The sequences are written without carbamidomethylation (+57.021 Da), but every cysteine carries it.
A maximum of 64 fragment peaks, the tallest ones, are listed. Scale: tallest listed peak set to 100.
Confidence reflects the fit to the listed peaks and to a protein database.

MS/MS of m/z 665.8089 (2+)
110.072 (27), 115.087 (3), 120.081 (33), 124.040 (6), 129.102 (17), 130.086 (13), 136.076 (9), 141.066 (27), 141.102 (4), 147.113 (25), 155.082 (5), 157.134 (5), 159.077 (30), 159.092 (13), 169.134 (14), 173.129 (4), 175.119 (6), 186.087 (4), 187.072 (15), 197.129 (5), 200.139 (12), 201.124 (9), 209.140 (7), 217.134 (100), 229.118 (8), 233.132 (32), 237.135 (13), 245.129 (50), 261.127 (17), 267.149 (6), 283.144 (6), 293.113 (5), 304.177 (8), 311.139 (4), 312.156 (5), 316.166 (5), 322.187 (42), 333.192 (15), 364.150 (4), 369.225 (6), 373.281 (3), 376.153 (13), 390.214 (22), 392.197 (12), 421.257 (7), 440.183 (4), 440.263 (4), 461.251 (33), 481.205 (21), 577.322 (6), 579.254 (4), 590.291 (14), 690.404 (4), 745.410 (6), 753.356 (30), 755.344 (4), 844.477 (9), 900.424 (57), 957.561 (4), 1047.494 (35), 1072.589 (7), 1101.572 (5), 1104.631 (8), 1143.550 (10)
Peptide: GEPFFYEAGWK (confidence 99%)
Calculated mass: 1329.6030 Da; Precursor mass error: +0.2 ppm; Bonds covered: 9 of 10; Measured neutral mass: 1329.603 Da
Interpreted peaks:
- 147.113: y1
- 333.192: y2
- 390.214: y3
- 461.251: y4
- 590.291: y5
- 753.356: y6
- 900.424: y7
- 1047.494: y8
- 187.072: b2
- 129.102: y1-H2O
- 130.086: y1-NH3
- 316.166: y2-NH3
- 159.077: a2
- 364.150: internal-YEA
- 392.197: internal-PFF
- 440.183: internal-FYE
- 755.344: internal-PFFYEA
- 120.081: Imm-F
- 136.076: Imm-Y
- 159.092: Imm-W

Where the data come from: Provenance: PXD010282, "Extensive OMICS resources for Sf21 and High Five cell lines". Species listed for the study: Spodoptera frugiperda and Trichoplusia ni. Sample conditions: strain: Sf21; material: cells; extract: tryptic peptides, high pH reversed-phase prefractionated; method: MaxQuant Andromeda peak list, HCD FTMS. The proteins had been digested by trypsin. These are deconvoluted peaks, so an ion of higher charge, the precursor included, can appear at its 1+ m/z.